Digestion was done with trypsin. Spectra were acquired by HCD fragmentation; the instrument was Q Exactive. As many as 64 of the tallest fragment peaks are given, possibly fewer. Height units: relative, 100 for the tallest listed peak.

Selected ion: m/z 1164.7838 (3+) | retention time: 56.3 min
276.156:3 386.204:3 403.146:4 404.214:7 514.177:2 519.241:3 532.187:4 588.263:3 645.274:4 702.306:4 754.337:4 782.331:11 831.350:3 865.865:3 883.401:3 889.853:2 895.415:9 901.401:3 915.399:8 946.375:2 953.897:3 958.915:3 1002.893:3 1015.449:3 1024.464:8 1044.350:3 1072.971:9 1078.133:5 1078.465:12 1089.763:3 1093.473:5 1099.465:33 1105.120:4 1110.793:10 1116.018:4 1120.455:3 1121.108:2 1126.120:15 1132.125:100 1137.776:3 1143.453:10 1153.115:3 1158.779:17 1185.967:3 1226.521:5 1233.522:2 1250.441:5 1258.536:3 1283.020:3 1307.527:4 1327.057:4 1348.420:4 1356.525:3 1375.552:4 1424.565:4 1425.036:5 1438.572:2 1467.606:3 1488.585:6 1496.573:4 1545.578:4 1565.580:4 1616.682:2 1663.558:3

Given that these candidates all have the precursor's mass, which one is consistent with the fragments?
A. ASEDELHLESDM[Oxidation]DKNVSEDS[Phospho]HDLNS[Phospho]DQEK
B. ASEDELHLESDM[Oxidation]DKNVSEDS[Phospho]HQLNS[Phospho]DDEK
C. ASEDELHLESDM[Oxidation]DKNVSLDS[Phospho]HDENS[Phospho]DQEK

C, which is ASEDELHLESDM[Oxidation]DKNVSLDS[Phospho]HDENS[Phospho]DQEK. b and y ions matched: 19 for A, 17 for B and 21 for C.

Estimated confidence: secure
Identified fragments: 276.156: y2, 386.204: y3-H2O, 403.146: b4, 404.214: y3, 514.177: b5-H2O, 519.241: y4, 532.187: b5, 588.263: y5-H3PO4, 645.274: b6, 702.306: y6-H3PO4, 754.337: a7, 782.331: b7, 831.350: y7-H3PO4, 865.865: b15²⁺, 889.853: y15-H3PO4²⁺, 895.415: b8, 915.399: b16²⁺, 946.375: y8-H3PO4, 953.897: y16-H3PO4²⁺, 958.915: b17²⁺, 1002.893: y16²⁺, 1015.449: b18²⁺, 1024.464: b9, 1044.350: y8, 1072.971: b19²⁺, 1093.473: b10-H2O, 1132.125: parent-H3PO4³⁺, 1143.453: parent-CH4SO³⁺, 1158.779: parent-H2O³⁺, 1185.967: y20-H3PO4²⁺, 1226.521: b11, 1233.522: b22-H3PO4²⁺, 1250.441: y10-H3PO4, 1348.420: y10, 1375.552: y23-H3PO4²⁺, 1438.572: b25-H3PO4²⁺, 1488.585: b13, 1565.580: y13-H3PO4, 1616.682: b14, 1663.558: y13